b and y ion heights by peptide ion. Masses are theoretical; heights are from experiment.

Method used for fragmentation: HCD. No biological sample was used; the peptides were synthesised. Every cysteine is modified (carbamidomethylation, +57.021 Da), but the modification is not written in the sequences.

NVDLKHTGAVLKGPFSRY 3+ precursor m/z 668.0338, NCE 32
[182.081, 7.95] [y1] / [214.119, 29.44] [b2] / [329.146, 24.12] [b3] / [335.171, 4.96] [y5²⁺] / [338.182, 1.61] [y2] /
[363.682, 2.05] [y6²⁺] / [425.214, 3.89] [y3] / [427.730, 18.21] [y7²⁺] / [433.230, 3.13] [b8²⁺] / [442.230, 4.09] [b4] /
[468.749, 10.56] [b9²⁺] / [484.272, 5.45] [y8²⁺] / [518.283, 11.76] [b10²⁺] / [533.806, 1.39] [y9²⁺] / [569.324, 1.59] [y10²⁺] /
[570.325, 1.03] [b5] / [572.283, 4.21] [y4] / [574.825, 3.49] [b11²⁺] / [597.835, 2.58] [y11²⁺] / [638.872, 5.37] [b12²⁺] /
[648.359, 7.50] [y12²⁺] / [667.383, 6.53] [b13²⁺] / [669.336, 33.74] [y5] / [716.888, 29.42] [y13²⁺] / [726.357, 100.00] [y6] /
[780.936, 11.35] [y14²⁺] / [808.431, 2.14] [b7] / [837.478, 8.03] [y15²⁺] / [854.452, 32.45] [y7] / [865.453, 1.49] [b8] /
[894.991, 23.16] [y16²⁺] / [936.490, 7.37] [b9] / [967.536, 14.47] [y8] / [1035.558, 8.14] [b10] / [1066.604, 3.49] [y9] /
[1137.641, 1.17] [y10] / [1148.642, 7.04] [b11] / [1194.663, 4.57] [y11] / [1295.711, 4.78] [y12] / [1432.770, 1.68] [y13]

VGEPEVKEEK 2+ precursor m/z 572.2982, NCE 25
[147.113, 6.57] [y1] / [157.097, 25.44] [b2] / [276.155, 21.14] [y2] / [286.140, 44.09] [b3] / [383.193, 0.81] [b4] /
[405.198, 2.92] [y3] / [429.732, 82.52] [y7²⁺] / [494.253, 12.48] [y8²⁺] / [499.245, 1.26] [b9²⁺] / [512.235, 3.49] [b5] /
[522.764, 38.67] [y9²⁺] / [533.293, 5.71] [y4] / [611.304, 4.76] [b6] / [632.361, 6.18] [y5] / [739.398, 2.17] [b7] /
[761.404, 4.09] [y6] / [858.457, 100.00] [y7] / [868.441, 17.31] [b8] / [987.499, 3.82] [y8] / [997.484, 6.93] [b9] /
[1044.521, 11.26] [y9]

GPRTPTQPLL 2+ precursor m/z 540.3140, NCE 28
[132.102, 2.64] [y1] / [155.081, 0.69] [b2] / [245.186, 4.76] [y2] / [305.669, 0.53] [b6²⁺] / [311.183, 1.33] [b3] /
[342.239, 39.75] [y3] / [369.698, 10.30] [b7²⁺] / [412.230, 1.78] [b4] / [418.225, 43.92] [b8²⁺] / [474.767, 13.54] [b9²⁺] /
[509.283, 0.62] [b5] / [610.331, 5.49] [b6] / [668.398, 0.46] [y6] / [738.389, 100.00] [b7] / [948.526, 3.92] [b9]

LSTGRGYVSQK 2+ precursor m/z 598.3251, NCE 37
[147.113, 100.00] [y1] / [201.123, 27.91] [b2] / [275.171, 17.11] [y2] / [362.203, 57.57] [y3] / [498.267, 14.92] [y9²⁺] /
[515.294, 22.53] [b5] / [541.783, 25.49] [y10²⁺] / [681.357, 8.12] [y6] / [735.378, 62.45] [b7] / [834.447, 82.57] [b8] /
[894.479, 32.96] [y8] / [921.479, 92.09] [b9] / [995.527, 25.32] [y9] / [1049.537, 56.74] [b10] / [1082.559, 48.95] [y10]

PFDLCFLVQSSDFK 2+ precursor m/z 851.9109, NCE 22
[147.113, 40.38] [y1] / [245.128, 50.83] [b2] / [294.181, 60.55] [y2] / [360.155, 93.55] [b3] / [409.208, 22.45] [y3] /
[473.239, 46.88] [b4] / [496.240, 26.20] [y4] / [583.272, 37.72] [y5] / [633.270, 44.58] [b5] / [711.331, 53.37] [y6] /
[780.339, 33.15] [b6] / [810.399, 100.00] [y7] / [893.423, 56.35] [b7] / [923.483, 36.11] [y8] / [1070.552, 68.26] [y9] /
[1120.550, 39.89] [b9] / [1230.582, 88.62] [y10] / [1343.666, 39.01] [y11] / [1409.641, 27.12] [b12] / [1458.693, 37.06] [y12]

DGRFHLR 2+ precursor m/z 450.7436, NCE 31
[173.056, 0.77] [b2] / [175.119, 34.86] [y1] / [288.203, 5.91] [y2] / [307.146, 5.26] [b5²⁺] / [329.157, 3.27] [b3] /
[363.688, 1.42] [b6²⁺] / [364.719, 1.81] [y5²⁺] / [393.230, 100.00] [y6²⁺] / [425.262, 8.18] [y3] / [476.225, 1.31] [b4] /
[572.330, 12.22] [y4] / [613.284, 12.73] [b5] / [726.368, 9.41] [b6]

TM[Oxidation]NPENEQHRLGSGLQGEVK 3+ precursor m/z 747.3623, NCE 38
[147.113, 65.14] [y1] / [246.181, 70.26] [y2] / [249.090, 5.56] [b2] / [363.133, 19.15] [b3] / [375.224, 4.75] [y3] /
[432.245, 40.87] [y4] / [560.304, 12.40] [y5] / [572.328, 6.56] [y11²⁺] / [640.857, 7.75] [y12²⁺] / [704.886, 11.87] [y13²⁺] /
[769.408, 12.46] [y14²⁺] / [826.429, 31.42] [y15²⁺] / [874.463, 11.60] [y9] / [890.950, 11.25] [y16²⁺] / [939.477, 100.00] [y17²⁺] /
[987.547, 8.51] [y10] / [1143.648, 9.88] [y11] / [1280.707, 12.15] [y12]

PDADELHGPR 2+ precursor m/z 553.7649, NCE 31
[175.119, 37.16] [y1] / [213.087, 64.26] [b2] / [284.124, 69.73] [b3] / [329.193, 87.01] [y3] / [399.151, 37.67] [b4] /
[447.725, 76.46] [y8²⁺] / [466.252, 64.94] [y4] / [505.239, 31.32] [y9²⁺] / [528.194, 28.69] [b5] / [579.336, 41.63] [y5] /
[708.379, 62.26] [y6] / [778.337, 37.77] [b7] / [823.406, 60.89] [y7] / [894.443, 98.44] [y8] / [1009.470, 100.00] [y9]

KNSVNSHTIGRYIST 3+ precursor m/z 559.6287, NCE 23
[120.066, 94.55] [y1] / [207.098, 19.23] [y2] / [384.193, 37.25] [b7²⁺] / [434.717, 42.51] [b8²⁺] / [455.753, 10.35] [y8²⁺] /
[491.259, 37.19] [b9²⁺] / [524.283, 19.85] [y9²⁺] / [543.289, 25.45] [b5] / [630.321, 10.44] [b6] / [674.354, 11.38] [y12²⁺] /
[696.367, 44.68] [y6] / [717.870, 23.28] [y13²⁺] / [735.894, 31.53] [b13²⁺] / [774.892, 100.00] [y14²⁺] / [779.410, 38.18] [b14²⁺] /
[809.452, 30.23] [y7] / [910.499, 37.31] [y8]

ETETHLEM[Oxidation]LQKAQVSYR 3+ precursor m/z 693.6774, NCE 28
[175.119, 15.88] [y1] / [231.098, 6.79] [b2] / [425.214, 21.68] [y3] / [426.240, 19.07] [y7²⁺] / [524.283, 24.56] [y4] /
[546.812, 3.97] [y9²⁺] / [598.247, 14.66] [b5] / [614.779, 5.13] [b10²⁺] / [620.329, 19.14] [y10²⁺] / [652.341, 50.44] [y5] /
[684.851, 58.35] [y11²⁺] / [711.331, 7.67] [b6] / [714.345, 7.92] [b12²⁺] / [723.378, 100.00] [y6] / [741.393, 45.00] [y12²⁺] /
[809.922, 45.68] [y13²⁺] / [840.373, 15.53] [b7] / [851.473, 40.04] [y7] / [860.446, 36.47] [y14²⁺] / [924.967, 31.54] [y15²⁺] /
[979.532, 5.43] [y8] / [987.409, 20.57] [b8] / [1100.493, 16.22] [b9] / [1228.551, 14.04] [b10]